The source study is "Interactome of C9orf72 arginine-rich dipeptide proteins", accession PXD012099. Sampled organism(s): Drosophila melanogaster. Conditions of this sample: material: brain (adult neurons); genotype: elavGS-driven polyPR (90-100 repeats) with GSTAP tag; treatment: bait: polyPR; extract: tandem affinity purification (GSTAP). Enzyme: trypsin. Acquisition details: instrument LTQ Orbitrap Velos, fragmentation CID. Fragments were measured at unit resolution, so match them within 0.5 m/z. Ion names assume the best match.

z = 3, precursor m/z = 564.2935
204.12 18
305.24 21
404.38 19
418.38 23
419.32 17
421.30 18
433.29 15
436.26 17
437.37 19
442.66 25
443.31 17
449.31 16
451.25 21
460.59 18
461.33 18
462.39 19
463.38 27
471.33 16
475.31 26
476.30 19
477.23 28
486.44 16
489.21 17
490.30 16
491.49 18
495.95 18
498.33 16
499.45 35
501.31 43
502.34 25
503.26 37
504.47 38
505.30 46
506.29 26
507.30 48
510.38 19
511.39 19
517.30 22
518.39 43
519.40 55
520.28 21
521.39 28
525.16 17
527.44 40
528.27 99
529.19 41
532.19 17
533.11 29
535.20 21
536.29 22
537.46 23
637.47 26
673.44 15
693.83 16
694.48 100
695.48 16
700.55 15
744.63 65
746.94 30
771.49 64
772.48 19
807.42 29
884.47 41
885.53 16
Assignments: 204.12 -> y2 +GK, 305.24 -> y3 +T, 418.38 -> y4 +L, 807.42 -> y7 +IEM(ox), 404.38 -> y7(2+), 528.27 -> b4, 771.49 -> b7 +TAA, 884.47 -> b8 +L, 442.66 -> b8(2+), 499.45 -> b9(2+) +I, 637.47 -> b11(2+) +EM(ox), 693.83 -> b12(2+) +L, 744.63 -> b13(2+) +T, 529.19 -> b4 iso1, 772.48 -> b7 iso1, 885.53 -> b8 iso1
Proposed peptide: (cam)-NQIDTAALIEM(ox)LTGK
Probability correct: 0.60
Other possibilities: NQID(cam)TAALIEM(ox)LTGK, probability 0.10
Neutral mass: 1689.859 Da